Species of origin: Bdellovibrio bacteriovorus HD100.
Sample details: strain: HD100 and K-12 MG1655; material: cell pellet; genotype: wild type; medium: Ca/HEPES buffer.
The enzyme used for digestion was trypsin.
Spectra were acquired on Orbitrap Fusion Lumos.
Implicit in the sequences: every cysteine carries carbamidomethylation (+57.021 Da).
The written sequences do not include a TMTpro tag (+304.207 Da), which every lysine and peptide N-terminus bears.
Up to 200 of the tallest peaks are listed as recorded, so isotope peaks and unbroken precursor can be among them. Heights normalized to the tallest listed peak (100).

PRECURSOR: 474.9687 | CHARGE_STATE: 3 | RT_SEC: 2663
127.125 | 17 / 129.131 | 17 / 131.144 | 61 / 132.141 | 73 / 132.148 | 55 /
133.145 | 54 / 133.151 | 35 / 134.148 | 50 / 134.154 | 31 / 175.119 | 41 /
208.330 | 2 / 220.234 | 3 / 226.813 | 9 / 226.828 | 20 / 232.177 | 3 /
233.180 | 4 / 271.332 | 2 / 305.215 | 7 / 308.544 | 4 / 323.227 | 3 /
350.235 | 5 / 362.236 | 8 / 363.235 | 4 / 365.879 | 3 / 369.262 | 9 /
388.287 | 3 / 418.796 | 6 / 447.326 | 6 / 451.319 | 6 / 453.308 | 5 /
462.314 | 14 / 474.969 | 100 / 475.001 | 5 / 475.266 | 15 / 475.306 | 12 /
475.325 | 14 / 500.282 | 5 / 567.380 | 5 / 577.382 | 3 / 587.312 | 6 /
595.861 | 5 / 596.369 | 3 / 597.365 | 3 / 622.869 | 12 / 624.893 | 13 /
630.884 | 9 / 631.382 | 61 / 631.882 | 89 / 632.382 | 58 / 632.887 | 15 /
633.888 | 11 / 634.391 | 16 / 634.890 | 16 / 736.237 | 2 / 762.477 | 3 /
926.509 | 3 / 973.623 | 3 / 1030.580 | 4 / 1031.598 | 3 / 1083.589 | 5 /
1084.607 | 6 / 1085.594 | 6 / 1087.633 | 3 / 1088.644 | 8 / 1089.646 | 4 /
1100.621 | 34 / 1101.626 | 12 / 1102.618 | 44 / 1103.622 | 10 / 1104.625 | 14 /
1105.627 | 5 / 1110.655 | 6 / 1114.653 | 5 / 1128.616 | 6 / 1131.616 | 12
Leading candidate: KVSPLDR
Confidence: almost certain, 98%
Also possible: none in contention
Modified residues: only the fixed ones | Molecular formula: C51[13C]14H113N13[15N]4O17 | Share of listed intensity explained: 50% | Backbone bonds with an ion: 5 of 6 | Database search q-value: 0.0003 | Source protein: Uncharacterized protein (Bd3345, Q6MI31) | Residues: 147-153 | Species: Bdellovibrio bacteriovorus | Neutral mass: 1421.884 Da
Ions assigned:
- y(1), 175.12
- y(4), 500.28
- y(5), 587.31
- b(1)^2, 369.26
- b(2)^2, 418.80
- b(3)^2, 462.31
- b(5)^2, 567.38
- b(6)^2, 624.89
- b(3)-18^2, 453.31
- prec^3, 474.97
- cleaved tag, 305.22
- reporter ion, 127.13
- reporter ion, 129.13
- reporter ion, 131.14
- reporter ion, 132.14
- reporter ion, 132.15
- reporter ion, 133.15
- reporter ion, 133.15
- reporter ion, 134.15
- reporter ion, 134.15
- prec^3 isotope, 475.31